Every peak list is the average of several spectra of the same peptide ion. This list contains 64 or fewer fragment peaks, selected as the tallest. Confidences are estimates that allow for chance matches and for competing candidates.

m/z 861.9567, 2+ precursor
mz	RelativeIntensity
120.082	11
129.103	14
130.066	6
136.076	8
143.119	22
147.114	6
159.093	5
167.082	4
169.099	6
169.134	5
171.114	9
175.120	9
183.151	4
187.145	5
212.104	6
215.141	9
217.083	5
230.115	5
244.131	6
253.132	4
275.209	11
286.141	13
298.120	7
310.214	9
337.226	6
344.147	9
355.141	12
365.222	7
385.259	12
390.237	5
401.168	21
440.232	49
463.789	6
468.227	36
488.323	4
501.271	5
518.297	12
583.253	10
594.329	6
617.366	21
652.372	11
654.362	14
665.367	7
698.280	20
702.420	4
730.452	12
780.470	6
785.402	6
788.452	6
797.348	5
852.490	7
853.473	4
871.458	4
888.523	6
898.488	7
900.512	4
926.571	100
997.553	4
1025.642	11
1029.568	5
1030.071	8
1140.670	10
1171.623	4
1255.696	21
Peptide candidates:
- Q[Gln->pyro-Glu]WGIDDVPVIVQDKK, probability 99%
Mods: cyclisation to pyroglutamate on Q1
Molecular formula: C79H123N19O24
Theoretical neutral mass: 1721.8988 Da
Bonds covered: 12 of 14
From protein: Multicopper oxidase CueO (cueO, P36649)
Protein positions: 175-189
Organism: Escherichia coli
Order taken from the database: Q1-W2, P8-V9
Peak identities:
147.11 → y1
275.21 → y2
390.24 → y3
518.30 → y4
617.37 → y5
730.45 → y6
926.57 → y8
463.79 → y8^2+
1025.64 → y9
1140.67 → y10
1255.70 → y11
298.12 → b2
355.14 → b3
468.23 → b4
583.25 → b5
698.28 → b6
797.35 → b7
129.10 → y1-H2O
501.27 → y4-NH3
440.23 → a4
143.12 → internal-GI-CO
171.11 → internal-GI
244.13 → internal-DK
286.14 → internal-GID
310.21 → internal-PVI
344.15 → internal-IDD
401.17 → internal-GIDD
652.37 → internal-PVIVQD
159.09 → immonium W

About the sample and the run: The sample comes from Escherichia coli. Peptide fragmentation: HCD.